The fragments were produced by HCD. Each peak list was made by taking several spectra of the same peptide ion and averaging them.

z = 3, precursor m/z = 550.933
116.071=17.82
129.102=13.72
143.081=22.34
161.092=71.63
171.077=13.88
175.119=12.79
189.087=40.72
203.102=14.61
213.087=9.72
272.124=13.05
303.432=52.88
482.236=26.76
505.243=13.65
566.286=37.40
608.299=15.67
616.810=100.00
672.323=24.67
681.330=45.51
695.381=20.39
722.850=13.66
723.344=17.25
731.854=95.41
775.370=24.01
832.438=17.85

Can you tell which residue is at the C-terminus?
Arginine, symbol R.

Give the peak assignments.
616.810: y10^2
731.854: y12^2
161.092: a2
681.330: y11^2
189.087: b2
566.286: y9^2
672.323: y11-H2O^2
775.370: y13^2
695.381: y5
832.438: y6
723.344: y12-NH3^2
608.299: y10-NH3^2
171.077: b2-H2O
722.850: y12-H2O^2
272.124: b3-H2O
175.119: y1

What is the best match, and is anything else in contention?
TSTETGNQHKYQTR (high)